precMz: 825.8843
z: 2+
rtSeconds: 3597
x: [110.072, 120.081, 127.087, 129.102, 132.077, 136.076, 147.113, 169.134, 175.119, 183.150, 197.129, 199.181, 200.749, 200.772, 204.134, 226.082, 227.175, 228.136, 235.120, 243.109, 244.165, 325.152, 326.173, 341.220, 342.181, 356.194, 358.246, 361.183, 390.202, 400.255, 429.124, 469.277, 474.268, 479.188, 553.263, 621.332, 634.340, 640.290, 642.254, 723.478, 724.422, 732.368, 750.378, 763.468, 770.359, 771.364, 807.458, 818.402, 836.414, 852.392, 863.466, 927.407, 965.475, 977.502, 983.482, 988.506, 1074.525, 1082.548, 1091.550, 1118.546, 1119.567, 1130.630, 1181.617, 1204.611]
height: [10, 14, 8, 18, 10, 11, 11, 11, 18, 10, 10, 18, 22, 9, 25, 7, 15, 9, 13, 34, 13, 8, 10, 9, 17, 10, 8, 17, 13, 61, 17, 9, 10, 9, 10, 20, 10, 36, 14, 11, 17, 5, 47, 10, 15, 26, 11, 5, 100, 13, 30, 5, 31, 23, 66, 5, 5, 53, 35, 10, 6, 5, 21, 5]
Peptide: ESDDLNNIEFLGER (high)
Molecular formula: C69H107N19O28
Calculated monoisotopic mass: 1649.7533 Da
Bonds covered: 8 of 13
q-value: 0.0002
Source protein: Tether containing UBX domain for GLUT4 (LOC727144, A0A7M6UGJ4)
Residues: 261-274
Neutral mass: 1649.754 Da
Assignments: 120.081 = imm F, 175.119 = y1, 361.183 = y3, 390.202 = IEF internal, 429.124 = b4-H2O, 474.268 = y4, 621.332 = y5, 732.368 = y6-H2O, 750.378 = y6, 863.466 = y7, 977.502 = y8, 1074.525 = y9-NH3, 1091.550 = y9
Another precursor seems to contribute: LLNQVVFPVSYNEK (2+, m/z 825.45): 147.113 = y1, 227.175 = b2, 341.220 = b3, 469.277 = b4, 553.263 = y4, 640.290 = y5, 836.414 = y7, 983.482 = y8, 1082.548 = y9, 1181.617 = y10

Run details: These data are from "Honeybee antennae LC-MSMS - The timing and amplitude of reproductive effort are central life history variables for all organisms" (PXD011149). Taxonomy: Apis mellifera. Protease used: trypsin. Instrument for these spectra: Q Exactive.